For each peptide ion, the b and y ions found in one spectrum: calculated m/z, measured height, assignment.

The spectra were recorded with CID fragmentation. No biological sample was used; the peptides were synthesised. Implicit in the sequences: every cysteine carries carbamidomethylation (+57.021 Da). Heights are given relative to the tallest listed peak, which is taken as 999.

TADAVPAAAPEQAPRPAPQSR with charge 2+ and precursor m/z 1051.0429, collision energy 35
554.305 30 y10²⁺
655.352 50 y6
667.352 30 y12²⁺
702.871 20 y13²⁺
738.389 20 y14²⁺
822.434 140 y16²⁺
871.968 20 y17²⁺
907.487 999 y18²⁺
908.506 70 y8
965.000 70 y19²⁺
1107.602 40 y10
1333.697 10 y12
1446.734 30 b15
1643.861 20 y16

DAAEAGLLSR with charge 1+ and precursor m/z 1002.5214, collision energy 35
515.210 20 b6
545.341 20 y5
616.378 350 y6
628.294 50 b7
741.378 30 b8
745.420 20 y7
816.457 30 y8
887.495 999 y9

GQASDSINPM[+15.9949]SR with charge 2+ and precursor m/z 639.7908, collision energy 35
186.087 40 b2
257.124 70 b3
262.151 40 y2
344.156 40 b4
409.186 20 y3
459.183 120 b5
506.239 999 y4
511.732 10 y9²⁺
546.215 70 b6
547.251 260 y10²⁺
611.280 30 y11²⁺
620.282 959 y5
659.299 250 b7
733.366 240 y6
773.342 360 b8
820.398 340 y7
935.425 200 y8
1017.431 30 b10
1022.457 300 y9
1093.494 280 y10
1104.463 30 b11

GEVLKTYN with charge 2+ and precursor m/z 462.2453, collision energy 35
133.061 30 y1
187.071 440 b2
286.140 480 b3
296.124 40 y2
369.213 529 y6²⁺
396.219 20 b7²⁺
397.172 90 y3
399.224 300 b4
433.735 50 y7²⁺
525.267 539 y4
527.319 50 b5
628.366 50 b6
638.351 999 y5
737.419 889 y6
791.430 280 b7

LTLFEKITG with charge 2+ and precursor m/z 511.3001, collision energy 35
177.087 150 y2
215.139 290 b2
290.171 10 y3
328.223 40 b3
404.234 310 y7²⁺
418.266 110 y4
423.260 30 b7²⁺
454.758 130 y8²⁺
473.784 500 b8²⁺
475.292 130 b4
547.309 290 y5
604.334 150 b5
694.377 699 y6
732.429 110 b6
807.461 999 y7
845.513 629 b7
908.509 90 y8
946.561 20 b8

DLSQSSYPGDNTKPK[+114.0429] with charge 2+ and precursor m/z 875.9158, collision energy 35
261.156 20 y1
358.208 260 y2
444.209 30 b4
485.751 20 y8²⁺
486.303 40 y3
531.241 40 b5
587.351 30 y4
618.273 20 b6
654.315 20 y11²⁺
697.315 10 b13²⁺
701.394 110 y5
718.344 40 y12²⁺
745.842 80 b14²⁺
761.860 110 y13²⁺
781.336 120 b7
816.421 20 y6
818.402 80 y14²⁺
935.411 20 b9
970.495 999 y8
1050.438 20 b10
1133.559 120 y9
1164.480 10 b11
1220.591 80 y10
1265.528 40 b12
1307.623 70 y11
1393.623 60 b13

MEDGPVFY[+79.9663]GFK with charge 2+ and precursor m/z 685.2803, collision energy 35
261.090 240 b2
294.181 20 y2
351.203 130 y3
376.117 240 b3
433.139 130 b4
469.215 50 y7²⁺
497.725 60 y8²⁺
530.192 30 b5
555.239 280 y9²⁺
594.232 390 y4
619.760 120 y10²⁺
629.260 340 b6
741.301 869 y5
776.328 140 b7
840.369 50 y6
937.422 519 y7
994.443 719 y8
1019.358 90 b8
1076.380 30 b9
1109.470 999 y9
1223.448 110 b10
1238.513 70 y10

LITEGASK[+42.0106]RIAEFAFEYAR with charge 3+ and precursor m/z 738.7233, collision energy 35
227.175 30 b2
246.156 40 y2
328.223 20 b3
409.219 160 y3
452.222 30 y7²⁺
457.266 20 b4
499.785 90 b9²⁺
516.743 20 y8²⁺
538.262 220 y4
556.327 100 b10²⁺
585.324 20 b6
591.846 100 b11²⁺
608.803 20 y10²⁺
656.367 210 b12²⁺
672.356 10 b7
685.330 819 y5
686.854 330 y11²⁺
729.901 200 b13²⁺
756.367 380 y6
765.420 759 b14²⁺
771.907 60 y12²⁺
815.423 120 y13²⁺
838.954 220 b15²⁺
842.462 20 b8
850.941 70 y14²⁺
879.452 140 y15²⁺
903.436 490 y7
943.973 130 y16²⁺
985.007 200 b17²⁺
994.497 999 y17²⁺
998.563 30 b9
1020.525 170 b18²⁺
1032.479 190 y8
1103.516 90 y9
1111.647 20 b10
1182.684 40 b11
1216.600 20 y10
1311.727 30 b12